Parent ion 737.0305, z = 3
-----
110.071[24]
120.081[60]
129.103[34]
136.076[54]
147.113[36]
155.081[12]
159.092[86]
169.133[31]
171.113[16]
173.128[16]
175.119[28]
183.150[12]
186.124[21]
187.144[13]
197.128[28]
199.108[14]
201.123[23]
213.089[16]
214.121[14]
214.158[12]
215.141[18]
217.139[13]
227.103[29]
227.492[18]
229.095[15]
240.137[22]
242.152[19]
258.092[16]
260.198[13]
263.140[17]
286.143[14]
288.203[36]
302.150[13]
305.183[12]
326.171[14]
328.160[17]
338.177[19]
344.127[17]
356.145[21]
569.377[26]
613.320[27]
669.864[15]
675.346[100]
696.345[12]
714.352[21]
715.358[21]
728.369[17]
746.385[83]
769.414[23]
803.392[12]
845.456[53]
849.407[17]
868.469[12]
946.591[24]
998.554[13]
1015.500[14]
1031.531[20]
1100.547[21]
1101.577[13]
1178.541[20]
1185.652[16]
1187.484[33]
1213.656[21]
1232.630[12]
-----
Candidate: EKMPEVPGFYWVAPC[Carbamidomethyl]ISAK
Probability correct: 90%
Mods: carbamidomethylation on C15; Elemental formula: C103H153N23O27S2; Precursor error: -2.3 ppm; Share of listed intensity explained: 56%; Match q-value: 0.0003; Stretches of unproven order: E1-V6, P7-F9, P14-I16, S17-A18
Identified fragments: 120.081 immonium F | 129.103 y1-H2O | 136.076 immonium Y | 147.113 y1 | 155.081 int PG | 159.092 immonium W | 169.133 int VP-CO | 171.113 int VA | 197.128 int VP | 199.108 int PE-CO | 201.123 y2-NH3 | 227.103 int PE | 240.137 b2-H2O | 258.092 int PC[Carbamidomethyl] | 302.150 int PGF | 305.183 y3 | 326.171 int PEV | 338.177 y6²⁺ | 675.346 y6 | 696.345 b6-H2O | 714.352 b6 | 728.369 y7-H2O | 746.385 y7 | 845.456 y8 | 1015.500 b9 | 1031.531 y9 | 1178.541 b10

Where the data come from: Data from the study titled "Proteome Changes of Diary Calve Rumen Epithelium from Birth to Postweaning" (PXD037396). The origin of the sample is Bos taurus. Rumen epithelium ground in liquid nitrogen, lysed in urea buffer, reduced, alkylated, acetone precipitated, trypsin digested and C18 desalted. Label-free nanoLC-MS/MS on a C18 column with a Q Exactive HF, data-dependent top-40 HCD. Recorded for this sample: strain: Holstein; material: rumen epithelium. Protease used: trypsin. Mass spectrometer: Q Exactive HF. Fragmentation method: HCD.